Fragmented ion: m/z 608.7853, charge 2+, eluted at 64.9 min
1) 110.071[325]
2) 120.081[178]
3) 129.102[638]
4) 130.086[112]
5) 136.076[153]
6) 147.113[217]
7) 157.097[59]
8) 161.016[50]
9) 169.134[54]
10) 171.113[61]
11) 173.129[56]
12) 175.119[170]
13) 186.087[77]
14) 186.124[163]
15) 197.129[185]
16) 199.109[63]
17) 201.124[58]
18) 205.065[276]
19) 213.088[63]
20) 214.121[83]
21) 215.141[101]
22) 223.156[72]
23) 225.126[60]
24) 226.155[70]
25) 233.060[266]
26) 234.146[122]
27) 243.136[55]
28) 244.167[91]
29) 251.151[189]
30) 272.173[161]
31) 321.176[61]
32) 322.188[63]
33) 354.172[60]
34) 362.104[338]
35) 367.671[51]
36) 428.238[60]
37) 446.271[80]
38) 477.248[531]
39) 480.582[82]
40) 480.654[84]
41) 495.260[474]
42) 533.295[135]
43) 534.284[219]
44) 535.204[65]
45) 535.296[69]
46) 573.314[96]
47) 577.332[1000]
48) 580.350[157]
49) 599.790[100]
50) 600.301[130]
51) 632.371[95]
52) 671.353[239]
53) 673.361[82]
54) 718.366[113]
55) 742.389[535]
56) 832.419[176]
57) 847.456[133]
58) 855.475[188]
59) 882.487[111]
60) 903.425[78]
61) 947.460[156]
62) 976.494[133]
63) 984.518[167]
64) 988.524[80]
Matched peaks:
110.071 imm H
129.102 y1-H2O
130.086 y1-NH3
147.113 y1
205.065 a2
233.060 b2
234.146 y2
321.176 y3
322.188 internal IAH
362.104 b3
428.238 y8++
599.790 parent-H2O++
671.353 y6
742.389 y7
855.475 y8
984.518 y9
Possible sequences:
1) C[Carboxymethyl]AEIAHNVSSK (0.99)
Modifications: carboxymethylation on C1
Formula: C49H81N15O19S
Precursor error: +0.5 ppm
Matched intensity: 36%
Bonds covered: 7 of 10
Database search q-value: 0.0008
Species: Homo sapiens
Precursor neutral mass: 1215.556 Da
Order not shown by the fragments: C1-A2, H6-V8

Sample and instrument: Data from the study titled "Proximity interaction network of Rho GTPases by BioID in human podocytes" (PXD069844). Organism of origin: Homo sapiens. Conditions of this sample: material: immortalized podocytes, streptavidin pulldown; treatment: BioID bait Cdc42; genotype: wild type. The proteins had been digested by trypsin. The spectra were recorded on Orbitrap Fusion.